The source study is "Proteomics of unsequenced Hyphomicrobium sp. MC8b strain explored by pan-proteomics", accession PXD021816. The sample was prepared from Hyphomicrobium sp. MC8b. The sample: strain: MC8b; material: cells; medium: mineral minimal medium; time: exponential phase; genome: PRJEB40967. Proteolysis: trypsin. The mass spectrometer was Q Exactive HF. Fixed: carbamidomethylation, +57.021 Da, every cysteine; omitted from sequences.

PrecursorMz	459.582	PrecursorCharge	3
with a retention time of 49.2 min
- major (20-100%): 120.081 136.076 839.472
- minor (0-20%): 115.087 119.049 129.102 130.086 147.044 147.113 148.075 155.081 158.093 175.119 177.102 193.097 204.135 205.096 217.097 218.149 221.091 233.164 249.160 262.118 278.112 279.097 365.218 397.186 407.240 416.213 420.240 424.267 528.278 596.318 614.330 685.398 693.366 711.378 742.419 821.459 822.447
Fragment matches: {"147.11": "y1 +K", "416.21": "y4 +PGD", "685.40": "y6 +IR", "742.42": "y7 +G", "839.47": "y8 +P", "420.24": "y8^2", "221.09": "b2 +YG", "278.11": "b3 +G", "129.10": "y1-H2O", "130.09": "y1-NH3", "821.46": "y8-H2O", "822.45": "y8-NH3", "193.10": "a2", "155.08": "int. PG", "177.10": "int. GF-CO", "205.10": "int. GF", "262.12": "int. GGF", "424.27": "int. PGIR", "120.08": "immonium F", "136.08": "immonium Y"}
Ranked matches:
  YGGFLPGIRPGDK: almost certain
Formula: C64H97N17O17
Monoisotopic mass: 1375.7248 Da
Share of listed intensity explained: 77%
Protein match: Protein translocase subunit SecY (secY, N0B3U4)
Neutral mass: 1375.724 Da
Order not fixed by the main ion series: Y1-G2, F4-L5, I8-R9, P10-D12